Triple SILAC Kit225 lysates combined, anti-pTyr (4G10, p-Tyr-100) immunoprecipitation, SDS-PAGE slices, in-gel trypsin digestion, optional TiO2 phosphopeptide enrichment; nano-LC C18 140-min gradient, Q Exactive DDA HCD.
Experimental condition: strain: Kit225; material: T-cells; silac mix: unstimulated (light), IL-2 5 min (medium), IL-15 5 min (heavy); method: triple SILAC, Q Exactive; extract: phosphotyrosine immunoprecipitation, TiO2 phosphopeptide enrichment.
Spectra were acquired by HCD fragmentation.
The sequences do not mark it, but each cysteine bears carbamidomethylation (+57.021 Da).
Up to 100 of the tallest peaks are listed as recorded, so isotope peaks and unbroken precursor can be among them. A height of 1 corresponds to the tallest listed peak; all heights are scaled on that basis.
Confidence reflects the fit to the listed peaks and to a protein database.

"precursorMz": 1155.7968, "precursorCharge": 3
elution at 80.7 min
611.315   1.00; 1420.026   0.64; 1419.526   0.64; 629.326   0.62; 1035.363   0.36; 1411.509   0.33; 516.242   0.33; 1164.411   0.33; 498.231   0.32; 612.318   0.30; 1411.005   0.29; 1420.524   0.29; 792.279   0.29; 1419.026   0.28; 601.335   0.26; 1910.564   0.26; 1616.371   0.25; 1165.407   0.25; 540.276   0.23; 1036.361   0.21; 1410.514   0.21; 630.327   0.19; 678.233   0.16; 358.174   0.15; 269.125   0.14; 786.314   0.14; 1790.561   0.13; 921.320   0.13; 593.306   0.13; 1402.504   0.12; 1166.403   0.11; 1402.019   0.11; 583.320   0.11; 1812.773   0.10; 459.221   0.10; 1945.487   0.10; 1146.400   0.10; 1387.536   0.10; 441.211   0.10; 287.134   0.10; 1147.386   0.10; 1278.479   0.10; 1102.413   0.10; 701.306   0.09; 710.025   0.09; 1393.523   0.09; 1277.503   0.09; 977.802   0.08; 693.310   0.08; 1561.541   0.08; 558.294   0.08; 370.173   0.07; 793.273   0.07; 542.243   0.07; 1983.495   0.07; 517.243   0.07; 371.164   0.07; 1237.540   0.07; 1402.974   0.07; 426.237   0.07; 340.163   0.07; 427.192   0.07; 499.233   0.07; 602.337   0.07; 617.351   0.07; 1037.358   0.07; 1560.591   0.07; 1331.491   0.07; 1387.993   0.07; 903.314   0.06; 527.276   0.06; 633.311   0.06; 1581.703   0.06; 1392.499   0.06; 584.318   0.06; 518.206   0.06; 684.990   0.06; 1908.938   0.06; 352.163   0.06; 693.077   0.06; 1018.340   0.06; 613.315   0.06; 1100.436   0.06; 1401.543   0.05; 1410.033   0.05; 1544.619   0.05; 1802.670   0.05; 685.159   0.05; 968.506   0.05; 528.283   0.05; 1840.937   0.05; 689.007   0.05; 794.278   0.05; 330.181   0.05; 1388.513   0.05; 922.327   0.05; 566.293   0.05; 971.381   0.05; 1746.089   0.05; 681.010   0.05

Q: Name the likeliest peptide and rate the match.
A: {"GASAATGIPLESDEDSNDNDNDIENENCM(ox)HTN": "99%"}

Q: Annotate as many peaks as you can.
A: 371.16 [y3]; 518.21 [y4]; 678.23 [y5]; 792.28 [y6]; 921.32 [y7]; 1035.36 [y8]; 1164.41 [y9]; 1277.50 [y10]; 1392.50 [y11]; 1419.03 [y24++]; 287.13 [b4]; 358.17 [b5]; 459.22 [b6]; 516.24 [b7]; 629.33 [b8]; 968.51 [b11]; 903.31 [y7-H2O]; 1018.34 [y8-NH3]; 1146.40 [y9-H2O]; 1147.39 [y9-NH3]; 1410.03 [y24-H2O++]; 1410.51 [y24-NH3++]; 269.13 [b4-H2O]; 340.16 [b5-H2O]; 441.21 [b6-H2O]; 498.23 [b7-H2O]; 611.32 [b8-H2O]; 601.34 [a8]; 542.24 [int. PLESD]; 499.23 [b7-H2O isotope]; 517.24 [b7 isotope]; 602.34 [a8 isotope]; 612.32 [b8-H2O isotope]; 630.33 [b8 isotope]; 922.33 [y7 isotope]; 1036.36 [y8 isotope]; 1037.36 [y8 2nd isotope]; 1165.41 [y9 isotope]; 1166.40 [y9 2nd isotope]; 1411.01 [y24-NH3++ isotope]; 1411.51 [y24-NH3++ 2nd isotope]; 1419.53 [y24++ isotope]; 1420.03 [y24++ 2nd isotope]; 1420.52 [y24++ 3rd isotope]

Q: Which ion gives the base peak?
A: m/z 611.315 is labelled b8-H2O, which refers to the first 8 residues (GASAATGI), charge 1+ after loss of water.